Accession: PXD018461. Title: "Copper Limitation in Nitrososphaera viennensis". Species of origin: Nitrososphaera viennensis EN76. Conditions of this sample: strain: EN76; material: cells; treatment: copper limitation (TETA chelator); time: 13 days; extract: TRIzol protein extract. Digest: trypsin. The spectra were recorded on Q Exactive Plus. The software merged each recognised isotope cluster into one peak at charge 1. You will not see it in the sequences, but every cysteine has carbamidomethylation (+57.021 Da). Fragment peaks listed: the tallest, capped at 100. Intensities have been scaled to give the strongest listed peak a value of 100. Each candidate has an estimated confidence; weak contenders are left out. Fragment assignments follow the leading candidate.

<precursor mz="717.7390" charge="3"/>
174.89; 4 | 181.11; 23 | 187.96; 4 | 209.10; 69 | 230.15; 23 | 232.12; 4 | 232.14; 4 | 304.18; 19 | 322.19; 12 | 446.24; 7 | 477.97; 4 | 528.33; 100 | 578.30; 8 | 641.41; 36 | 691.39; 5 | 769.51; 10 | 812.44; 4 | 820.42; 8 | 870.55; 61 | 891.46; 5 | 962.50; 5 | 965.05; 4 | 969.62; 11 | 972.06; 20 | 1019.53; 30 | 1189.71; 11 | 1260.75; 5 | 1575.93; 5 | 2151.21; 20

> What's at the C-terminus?
Arginine, i.e. R.

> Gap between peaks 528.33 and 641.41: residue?
Taking the difference yields 113.08, in agreement with leucine or isoleucine (L/I), residue mass 113.08.

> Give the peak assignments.
181.11 -> a2, 209.10 -> b2, 230.15 -> int TK, 232.14 -> y2, 304.18 -> b3-H2O, 322.19 -> b3, 446.24 -> b8^2, 528.33 -> y5, 578.30 -> b5, 641.41 -> y6, 691.39 -> b6, 769.51 -> y7, 812.44 -> b15^2, 870.55 -> y8, 891.46 -> b8, 962.50 -> b9, 969.62 -> y9, 972.06 -> y18^2, 1019.53 -> b10, 1189.71 -> y11, 1260.75 -> y12, 2151.21 -> precursor

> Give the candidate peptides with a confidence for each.
HAIQQLEAAGYVTKLPAKGR, 0.99

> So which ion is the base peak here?
What appears at m/z 528.33 is y5, namely the last 5 residues (PAKGR), charge 1+.

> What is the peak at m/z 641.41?
The peak at m/z 641.41 is the ion y6, which here means the last 6 residues (LPAKGR), charge 1+.

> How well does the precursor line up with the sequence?
Calculated m/z 717.7393 implies an error of -0.4 ppm.

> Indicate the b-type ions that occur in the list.
b2, b3, b5, b6, b8, b9, b10 and b15.